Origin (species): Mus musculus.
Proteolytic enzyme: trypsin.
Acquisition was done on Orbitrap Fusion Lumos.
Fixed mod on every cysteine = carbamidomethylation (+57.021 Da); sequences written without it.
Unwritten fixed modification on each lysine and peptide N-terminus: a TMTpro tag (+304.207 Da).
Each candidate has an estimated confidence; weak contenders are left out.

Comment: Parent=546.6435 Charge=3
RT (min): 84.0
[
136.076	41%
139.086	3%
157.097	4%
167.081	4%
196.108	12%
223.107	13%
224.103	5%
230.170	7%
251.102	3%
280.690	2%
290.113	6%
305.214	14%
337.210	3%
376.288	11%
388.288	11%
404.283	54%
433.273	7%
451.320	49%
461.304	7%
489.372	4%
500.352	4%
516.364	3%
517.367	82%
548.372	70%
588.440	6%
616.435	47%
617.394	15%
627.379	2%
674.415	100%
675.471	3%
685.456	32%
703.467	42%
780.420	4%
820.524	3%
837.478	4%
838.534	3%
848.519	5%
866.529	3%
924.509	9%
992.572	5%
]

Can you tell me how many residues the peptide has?
9 residues.

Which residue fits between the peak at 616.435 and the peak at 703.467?
Difference 87.032, in line with serine (S) (residue mass 87.032).

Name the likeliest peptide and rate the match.
1) VLVSYGS[Phospho]PK 0.99

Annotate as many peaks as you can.
451.320: y1
548.372: y2
404.283: b1
517.367: b2
616.435: b3
703.467: b4
866.529: b5
617.394: y3-H3PO4
674.415: y4-H3PO4
837.478: y5-H3PO4
924.509: y6-H3PO4
685.456: b4-H2O
848.519: b5-H2O
992.572: b7-H3PO4
376.288: a1
489.372: a2
588.440: a3
675.471: a4
838.534: a5
223.107: int. SY-CO
251.102: int. SY
136.076: imm Y
305.214: cleaved tag